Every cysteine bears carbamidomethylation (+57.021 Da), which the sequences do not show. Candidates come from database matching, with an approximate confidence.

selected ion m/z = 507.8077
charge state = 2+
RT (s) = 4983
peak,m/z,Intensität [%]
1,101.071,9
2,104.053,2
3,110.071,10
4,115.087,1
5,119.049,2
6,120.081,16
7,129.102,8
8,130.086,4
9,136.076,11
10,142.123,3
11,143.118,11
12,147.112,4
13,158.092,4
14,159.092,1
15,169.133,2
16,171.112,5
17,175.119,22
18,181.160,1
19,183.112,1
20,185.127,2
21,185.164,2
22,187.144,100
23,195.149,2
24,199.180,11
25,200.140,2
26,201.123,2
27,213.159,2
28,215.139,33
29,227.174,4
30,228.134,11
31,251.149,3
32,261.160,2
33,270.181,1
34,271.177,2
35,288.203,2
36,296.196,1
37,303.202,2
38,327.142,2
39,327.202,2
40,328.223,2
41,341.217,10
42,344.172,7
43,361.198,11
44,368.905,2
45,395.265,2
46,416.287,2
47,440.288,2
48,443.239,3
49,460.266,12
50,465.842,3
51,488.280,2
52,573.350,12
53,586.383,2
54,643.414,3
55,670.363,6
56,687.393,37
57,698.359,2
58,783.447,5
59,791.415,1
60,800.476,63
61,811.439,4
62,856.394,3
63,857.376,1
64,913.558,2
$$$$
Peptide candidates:
- TLLNLVWR (prob. 0.99)
Modified residues: none
Precursor mass error: -1.3 ppm
Backbone bonds with an ion: 7 of 7
Species: Homo sapiens
Neutral mass: 1013.601 Da
Termini: one end was not made by the enzyme
Order not shown by the fragments: none
Fragment annotation: [(175.119, "y1 +R"), (361.198, "y2 +W"), (460.266, "y3 +V"), (573.350, "y4 +L"), (687.393, "y5 +N"), (800.476, "y6 +L"), (913.558, "y7 +L"), (215.139, "b2 +TL"), (328.223, "b3 +L"), (158.092, "y1-NH3"), (344.172, "y2-NH3"), (443.239, "y3-NH3"), (670.363, "y5-NH3"), (783.447, "y6-NH3"), (187.144, "a2"), (185.164, "internal LV-CO"), (199.180, "internal LL-CO"), (200.140, "internal LN-CO"), (213.159, "internal LV"), (227.174, "internal LL"), (228.134, "internal LN"), (327.202, "internal NLV"), (341.217, "internal LLN"), (440.288, "internal LNLV"), (159.092, "W immonium")]

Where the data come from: Sample species: Homo sapiens. The sample: strain: VCaP; material: prostate cancer cell line. The digesting enzyme was trypsin. For these measurements the instrument was Q Exactive Plus and fragmentation was done by HCD.